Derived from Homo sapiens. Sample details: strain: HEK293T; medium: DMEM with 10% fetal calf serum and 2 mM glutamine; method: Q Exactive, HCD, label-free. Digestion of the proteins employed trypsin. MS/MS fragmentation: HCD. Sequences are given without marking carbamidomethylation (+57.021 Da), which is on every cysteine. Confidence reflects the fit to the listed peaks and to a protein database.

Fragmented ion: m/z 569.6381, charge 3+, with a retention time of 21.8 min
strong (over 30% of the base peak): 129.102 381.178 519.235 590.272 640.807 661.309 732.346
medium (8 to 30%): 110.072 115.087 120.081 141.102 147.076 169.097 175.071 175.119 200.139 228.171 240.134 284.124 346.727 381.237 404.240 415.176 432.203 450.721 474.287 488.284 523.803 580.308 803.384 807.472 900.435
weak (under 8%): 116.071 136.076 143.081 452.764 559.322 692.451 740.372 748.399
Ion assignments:
175.119 → y1
432.203 → y3
519.235 → y4
590.272 → y5
661.309 → y6
732.346 → y7
803.384 → y8
900.435 → y9
450.721 → y9++
640.807 → y13++
740.372 → y15++
228.171 → b2
692.451 → b7
346.727 → b7++
807.472 → b8
404.240 → b8++
452.764 → b9++
488.284 → b10++
523.803 → b11++
559.322 → b12++
415.176 → y3-NH3
141.102 → b3-H2O++
115.087 → AA-CO internal
143.081 → AA internal
169.097 → PA internal
200.139 → KA internal
240.134 → PAA internal
284.124 → PAD internal
381.178 → PPAD internal
Plausible peptides:
1. VKAKPPADPAAAASPCR (confidence 0.99)
Modifications: only the fixed ones
Calculated monoisotopic mass: 1705.8934 Da
Error: -0.5 ppm
Intensity explained: 73%
Source protein: Egl nine homolog 1 (EGLN1, Q9GZT9)
Taxon: Homo sapiens
Measured neutral mass: 1705.892 Da
Residues whose order the peaks leave open: V1-K2, A3-K4, P5-A7, P15-C16